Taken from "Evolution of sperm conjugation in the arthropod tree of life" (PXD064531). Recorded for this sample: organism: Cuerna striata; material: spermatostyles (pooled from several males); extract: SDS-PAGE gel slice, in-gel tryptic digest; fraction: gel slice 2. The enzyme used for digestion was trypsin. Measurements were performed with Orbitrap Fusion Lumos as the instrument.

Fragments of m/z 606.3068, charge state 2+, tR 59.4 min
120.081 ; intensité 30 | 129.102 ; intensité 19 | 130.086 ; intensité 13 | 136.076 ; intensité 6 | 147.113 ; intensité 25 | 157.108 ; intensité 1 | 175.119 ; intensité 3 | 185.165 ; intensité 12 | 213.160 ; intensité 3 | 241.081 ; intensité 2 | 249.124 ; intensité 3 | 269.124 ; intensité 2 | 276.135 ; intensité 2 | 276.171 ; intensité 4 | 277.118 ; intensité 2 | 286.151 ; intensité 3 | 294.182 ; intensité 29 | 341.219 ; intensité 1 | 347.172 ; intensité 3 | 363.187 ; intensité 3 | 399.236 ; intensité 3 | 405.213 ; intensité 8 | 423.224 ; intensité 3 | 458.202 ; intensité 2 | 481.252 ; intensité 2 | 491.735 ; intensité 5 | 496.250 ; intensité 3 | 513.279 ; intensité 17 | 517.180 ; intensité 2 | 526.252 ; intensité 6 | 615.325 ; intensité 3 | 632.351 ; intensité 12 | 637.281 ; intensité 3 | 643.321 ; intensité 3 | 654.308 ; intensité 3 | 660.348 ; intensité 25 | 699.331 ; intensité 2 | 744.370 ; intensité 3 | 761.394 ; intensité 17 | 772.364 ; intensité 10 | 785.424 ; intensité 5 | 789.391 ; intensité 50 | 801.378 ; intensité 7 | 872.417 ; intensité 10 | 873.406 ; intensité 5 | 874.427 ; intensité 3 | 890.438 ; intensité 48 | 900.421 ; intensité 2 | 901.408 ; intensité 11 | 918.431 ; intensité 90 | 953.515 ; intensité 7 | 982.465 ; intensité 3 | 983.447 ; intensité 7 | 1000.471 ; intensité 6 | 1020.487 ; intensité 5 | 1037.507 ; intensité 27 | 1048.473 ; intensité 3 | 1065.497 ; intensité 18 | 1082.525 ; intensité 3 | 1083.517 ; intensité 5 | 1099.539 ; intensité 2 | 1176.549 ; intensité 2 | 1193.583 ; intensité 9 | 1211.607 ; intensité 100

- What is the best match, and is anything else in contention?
  REINFEEFK - almost certain

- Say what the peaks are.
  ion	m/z
Imm-F	120.081
y1-H2O	129.102
y1-NH3	130.086
y1	147.113
internal FE-CO	249.124
b2-NH3	269.124
y2-H2O	276.171
internal FE	277.118
b2	286.151
y2	294.182
b3	399.236
y3-H2O	405.213
y3	423.224
b4-NH3	496.250
b4	513.279
a5	632.351
b5-NH3	643.321
b5	660.348
y5	699.331
a6	761.394
b6-NH3	772.364
b6	789.391
a7	890.438
b7-H2O	900.421
b7-NH3	901.408
b7	918.431
a8	1037.507
b8-NH3	1048.473
b8	1065.497
precursor	1211.607

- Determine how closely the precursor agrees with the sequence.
  The calculated m/z is 606.3064, so the error is +0.7 ppm.

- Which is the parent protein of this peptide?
  Rhodanese domain-containing protein (g.17090, A0A1B6GW32, Cuerna arida), residues 75 to 83 (not unique: other genes encoding it, 1).

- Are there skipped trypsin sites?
  The enzyme failed to cut after R1, giving a count of 1.